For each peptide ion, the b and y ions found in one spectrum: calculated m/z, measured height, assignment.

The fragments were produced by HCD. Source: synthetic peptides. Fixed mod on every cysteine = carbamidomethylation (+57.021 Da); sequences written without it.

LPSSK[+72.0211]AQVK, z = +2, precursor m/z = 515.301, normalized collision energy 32
147.11	17 (y1)
211.14	8 (b2)
246.18	3 (y2)
293.17	1 (b5^2)
298.18	4 (b3)
323.20	1 (y5^2)
328.68	1 (b6^2)
366.72	1 (y6^2)
374.24	2 (y3)
392.71	1 (b7^2)
410.23	2 (y7^2)
445.28	4 (y4)
458.76	100 (y8^2)
585.32	1 (b5)
645.39	3 (y5)
732.43	10 (y6)
784.42	1 (b7)
819.46	31 (y7)
883.49	1 (b8)
916.51	14 (y8)

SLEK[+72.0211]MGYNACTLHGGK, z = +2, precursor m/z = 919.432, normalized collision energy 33
147.11	20 (y1)
201.12	50 (b2)
261.16	83 (y3)
330.17	75 (b3)
398.21	100 (y4)
530.28	44 (b4)
612.35	29 (y6)
1177.54	41 (y11)

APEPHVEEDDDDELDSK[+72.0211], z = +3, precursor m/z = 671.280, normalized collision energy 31
110.07	17 (y1^2)
169.10	49 (b2)
219.13	2 (y1)
298.14	12 (b3)
502.72	3 (b9^2)
532.25	29 (b5)
631.32	14 (b6)
691.26	5 (y11^2)
760.36	1 (b7)
809.32	40 (y13^2)
857.85	100 (y14^2)
889.41	2 (b8)
893.37	1 (y7)
922.37	7 (y15^2)
970.90	19 (y16^2)
1004.43	3 (b9)
1008.40	2 (y8)
1381.51	27 (y11)
1478.56	2 (b13)
1480.58	9 (y12)
1617.64	3 (y13)

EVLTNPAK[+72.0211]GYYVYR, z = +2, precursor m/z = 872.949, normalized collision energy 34
175.12	40 (y1)
229.12	34 (b2)
338.18	8 (y2)
342.20	9 (b3)
594.81	11 (y9^2)
600.31	8 (y4)
763.38	6 (y5)
820.40	41 (y6)
1020.51	20 (y7)
1091.55	12 (y8)
1145.58	5 (b10)
1188.60	100 (y9)
1302.65	33 (y10)
1403.70	19 (y11)
1516.78	6 (y12)

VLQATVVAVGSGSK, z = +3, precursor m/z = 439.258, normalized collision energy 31
147.11	13 (y1)
213.16	15 (b2)
218.11	1 (y5^2)
234.14	12 (y2)
267.65	5 (y6^2)
291.17	14 (y3)
341.22	13 (b3)
352.70	2 (y8^2)
378.20	18 (y4)
412.26	8 (b4)
435.22	100 (y5)
513.30	8 (b5)
534.29	60 (y6)
552.31	1 (y12^2)
605.33	74 (y7)
612.37	16 (b6)
704.39	24 (y8)
711.44	6 (b7)
782.48	3 (b8)
803.46	4 (y9)
904.51	1 (y10)
975.55	1 (y11)

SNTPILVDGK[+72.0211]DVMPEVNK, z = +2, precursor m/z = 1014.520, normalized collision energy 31
147.11	44 (y1)
202.08	28 (b2)
261.16	31 (y2)
303.13	24 (b3)
360.22	12 (y3)
400.18	11 (b4)
489.27	6 (y4)
513.27	18 (b5)
586.32	100 (y5)
626.35	14 (b6)
652.31	33 (y11^2)
717.36	28 (y6)
721.86	3 (b13^2)
758.39	23 (y13^2)
816.43	10 (y7)
863.46	17 (y15^2)
884.45	2 (b16^2)
931.46	24 (y8)
941.47	3 (b17^2)
1097.58	5 (b10)
1188.59	28 (y10)
1303.62	24 (y11)
1311.68	6 (b12)
1402.69	12 (y12)
1442.72	2 (b13)
1515.77	10 (y13)
1539.77	1 (b14)
1725.91	2 (y15)